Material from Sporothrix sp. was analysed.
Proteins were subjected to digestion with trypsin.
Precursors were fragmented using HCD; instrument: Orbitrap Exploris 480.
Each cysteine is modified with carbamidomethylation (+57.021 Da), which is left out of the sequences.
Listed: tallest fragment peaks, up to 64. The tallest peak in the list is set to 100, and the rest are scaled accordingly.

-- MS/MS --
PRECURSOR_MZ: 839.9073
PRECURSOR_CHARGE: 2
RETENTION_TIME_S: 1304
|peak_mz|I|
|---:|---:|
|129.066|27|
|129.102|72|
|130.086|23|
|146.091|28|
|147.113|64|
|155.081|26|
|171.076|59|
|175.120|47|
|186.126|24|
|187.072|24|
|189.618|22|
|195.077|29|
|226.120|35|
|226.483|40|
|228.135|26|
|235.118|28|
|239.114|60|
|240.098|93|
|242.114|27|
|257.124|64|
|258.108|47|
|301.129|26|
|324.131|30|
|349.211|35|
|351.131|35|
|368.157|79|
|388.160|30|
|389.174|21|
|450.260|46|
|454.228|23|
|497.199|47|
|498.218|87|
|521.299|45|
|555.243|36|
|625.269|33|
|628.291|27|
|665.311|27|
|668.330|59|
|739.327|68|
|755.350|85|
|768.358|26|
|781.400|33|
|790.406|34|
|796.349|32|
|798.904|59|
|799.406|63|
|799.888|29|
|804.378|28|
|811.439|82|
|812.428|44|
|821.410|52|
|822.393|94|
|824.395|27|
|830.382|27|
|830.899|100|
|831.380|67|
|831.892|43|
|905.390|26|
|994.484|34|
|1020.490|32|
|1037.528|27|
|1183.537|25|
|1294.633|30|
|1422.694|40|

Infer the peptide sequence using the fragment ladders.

Neutral mass 1677.800 Da (precursor m/z 839.9073, 2+).

The y-ion series, read from the C-terminus, with a start of 19.018 (water plus a proton):
y1 147.113: +128.095 = K
y3 349.211: +202.098 = perhaps T + T
y4 450.260: +101.049 = T
y5 521.299: +71.039 = A
y6 668.330: +147.031 = M(+15.99)
y7 781.400: +113.070 = L/I
y9 1037.528: +256.128 = perhaps Q + Q
y11 1294.633: +257.105 = maybe A + W, or E + Q; order not shown
y12 1422.694: +128.061 = Q
MH+ exceeds the last y ion by 256.11, corresponding to perhaps Q + Q

Together the steps give <gap 256.11>Q<gap 257.105><gap 256.128>LM(+15.99)AT<gap 202.098>K, with each open stretch written as its mass. Each L may be isoleucine.

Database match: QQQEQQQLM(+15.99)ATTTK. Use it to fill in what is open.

QQ weighs 256.117, for the gap of 256.11.
EQ weighs 257.101, for the gap of 257.105.
QQ weighs 256.117, for the gap of 256.128.
TT weighs 202.095, for the gap of 202.098.
Its calculated mass is 1677.799 Da, and the precursor gives 1677.800.

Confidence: high
Labelled peaks: 830.899 [parent-H2O++] | 240.098 [b2-NH3] | 368.157 [b3-NH3] | 129.102 [y1-H2O] | 831.380 [parent-NH3++] | 147.113 [y1] | 257.124 [b2] | 239.114 [b2-H2O] | 668.330 [y6] | 497.199 [b4-NH3] | 450.260 [y4] | 521.299 [y5] | 1422.694 [y12] | 349.211 [y3] | 625.269 [b5-NH3] | 781.400 [y7] | 1020.490 [y9-NH3] | 1294.633 [y11] | 1037.528 [y9] | 130.086 [y1-NH3]